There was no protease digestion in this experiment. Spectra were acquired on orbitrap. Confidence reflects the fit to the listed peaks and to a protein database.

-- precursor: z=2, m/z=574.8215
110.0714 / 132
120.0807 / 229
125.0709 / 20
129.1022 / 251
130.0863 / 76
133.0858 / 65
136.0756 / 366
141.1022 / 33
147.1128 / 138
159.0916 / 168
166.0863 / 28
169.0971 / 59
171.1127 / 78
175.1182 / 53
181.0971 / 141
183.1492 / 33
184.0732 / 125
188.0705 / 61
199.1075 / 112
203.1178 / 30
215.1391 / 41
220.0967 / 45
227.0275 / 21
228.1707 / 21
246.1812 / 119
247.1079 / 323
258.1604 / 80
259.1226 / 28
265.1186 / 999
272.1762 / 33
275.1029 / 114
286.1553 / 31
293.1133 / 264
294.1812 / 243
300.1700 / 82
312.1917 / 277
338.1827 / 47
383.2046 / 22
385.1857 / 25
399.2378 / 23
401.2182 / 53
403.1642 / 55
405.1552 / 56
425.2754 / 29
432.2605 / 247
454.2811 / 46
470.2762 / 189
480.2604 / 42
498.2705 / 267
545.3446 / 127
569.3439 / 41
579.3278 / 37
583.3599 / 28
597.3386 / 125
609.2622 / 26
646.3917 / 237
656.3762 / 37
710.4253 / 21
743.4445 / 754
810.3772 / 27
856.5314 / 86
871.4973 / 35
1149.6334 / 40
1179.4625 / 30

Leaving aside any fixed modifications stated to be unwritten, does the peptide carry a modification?
No, there is none to report.

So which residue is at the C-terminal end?
It is lysine (K).

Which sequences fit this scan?
EYLPTLWVK (prob. 99%)

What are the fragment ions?
147.1128 = y1 | 246.1812 = y2 | 432.2605 = y3 | 545.3446 = y4 | 646.3917 = y5 | 743.4445 = y6 | 856.5314 = y7 | 293.1133 = b2 | 129.1022 = y1-H2O | 130.0863 = y1-NH3 | 228.1707 = y2-H2O | 275.1029 = b2-H2O | 265.1186 = a2 | 171.1127 = internal PT-CO | 181.0971 = internal PT-H2O | 199.1075 = internal PT | 215.1391 = internal TL | 258.1604 = internal WV-CO | 272.1762 = internal LW-CO | 286.1553 = internal WV | 294.1812 = internal LPT-H2O | 300.1700 = internal LW | 312.1917 = internal LPT | 383.2046 = internal TLW-H2O | 399.2378 = internal LWV | 401.2182 = internal TLW | 425.2754 = internal LPTL | 498.2705 = internal PTLW | 597.3386 = internal PTLWV | 136.0756 = imm. Y | 159.0916 = imm. W

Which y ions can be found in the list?
y1, y2, y3, y4, y5, y6 and y7.

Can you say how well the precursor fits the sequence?
Using the theoretical m/z of 574.8211, one obtains an error of +0.6 ppm.

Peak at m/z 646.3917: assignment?
m/z 646.3917 is labelled y5, which refers to the last 5 residues (TLWVK), charge 1+.